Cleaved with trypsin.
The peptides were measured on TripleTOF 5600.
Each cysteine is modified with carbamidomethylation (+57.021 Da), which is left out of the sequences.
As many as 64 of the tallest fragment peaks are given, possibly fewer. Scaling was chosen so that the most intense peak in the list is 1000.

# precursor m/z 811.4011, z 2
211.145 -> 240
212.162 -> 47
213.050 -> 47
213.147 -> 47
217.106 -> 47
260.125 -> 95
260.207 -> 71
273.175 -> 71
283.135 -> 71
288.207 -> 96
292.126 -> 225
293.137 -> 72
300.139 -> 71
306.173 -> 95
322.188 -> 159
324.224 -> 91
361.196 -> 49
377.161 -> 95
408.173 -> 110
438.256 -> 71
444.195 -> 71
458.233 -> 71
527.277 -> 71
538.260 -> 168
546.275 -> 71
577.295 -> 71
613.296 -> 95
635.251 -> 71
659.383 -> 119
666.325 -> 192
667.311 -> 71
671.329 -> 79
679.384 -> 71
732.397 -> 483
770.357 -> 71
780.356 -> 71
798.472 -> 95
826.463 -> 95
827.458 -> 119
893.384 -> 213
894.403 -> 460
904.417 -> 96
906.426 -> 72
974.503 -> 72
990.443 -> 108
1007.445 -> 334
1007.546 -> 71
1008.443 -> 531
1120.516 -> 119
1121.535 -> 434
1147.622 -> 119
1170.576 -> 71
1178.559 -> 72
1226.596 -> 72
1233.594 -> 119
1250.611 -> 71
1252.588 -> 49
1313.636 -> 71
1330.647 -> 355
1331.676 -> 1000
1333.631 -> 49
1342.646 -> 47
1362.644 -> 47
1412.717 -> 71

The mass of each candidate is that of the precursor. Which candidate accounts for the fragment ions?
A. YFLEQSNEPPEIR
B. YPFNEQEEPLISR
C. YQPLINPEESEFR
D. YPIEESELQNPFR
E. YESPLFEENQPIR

Option C: YQPLINPEESEFR. Count of matched b and y ions: 1 for A, 0 for B, 9 for C, 1 for D and 1 for E.

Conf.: very strong
Peak assignments: 322.188: y2; 538.260: y4; 667.311: y5; 893.384: y7; 1007.445: y8; 1120.516: y9; 1233.594: y10; 1330.647: y11; 292.126: b2; 1313.636: y11-NH3; 324.224: PLI internal